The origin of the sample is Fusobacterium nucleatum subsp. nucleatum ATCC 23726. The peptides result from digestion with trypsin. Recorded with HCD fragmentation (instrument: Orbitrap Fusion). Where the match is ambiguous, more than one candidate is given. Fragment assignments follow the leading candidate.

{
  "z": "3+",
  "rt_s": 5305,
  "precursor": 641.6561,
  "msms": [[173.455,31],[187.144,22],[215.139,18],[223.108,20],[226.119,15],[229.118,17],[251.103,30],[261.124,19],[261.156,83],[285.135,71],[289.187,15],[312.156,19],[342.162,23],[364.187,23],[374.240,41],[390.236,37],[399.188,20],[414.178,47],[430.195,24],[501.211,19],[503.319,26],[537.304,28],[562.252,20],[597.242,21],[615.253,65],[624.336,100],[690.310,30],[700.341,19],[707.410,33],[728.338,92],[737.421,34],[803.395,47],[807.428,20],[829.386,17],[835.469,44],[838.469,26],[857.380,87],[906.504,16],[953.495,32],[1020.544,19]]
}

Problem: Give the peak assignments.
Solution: int TI-28 (187.14) | int TI (215.14) | int SY-28 (223.11) | int LD (229.12) | int SY (251.10) | y2 (261.16) | b2 (285.14) | int ISY (364.19) | y3 (374.24) | b3 (414.18) | b4 (501.21) | y4 (537.30) | b5-18 (597.24) | b5 (615.25) | y5 (624.34) | a6 (700.34) | b6 (728.34) | y6 (737.42) | a7 (829.39) | y7 (838.47) | b7 (857.38) | y8 (953.50)

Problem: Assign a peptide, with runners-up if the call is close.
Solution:
1. FHESNLELDTISYINK: high, 99%
Likely interfering peptide: GKEDPYLVNAGAGFITAAK [z=3] - y3 (289.19) | y4 (390.24) | b4 (430.20) | y5 (503.32) | b6 (690.31) | y7 (707.41) | b7 (803.40) | y9 (835.47) | y10 (906.50) | y11 (1020.54)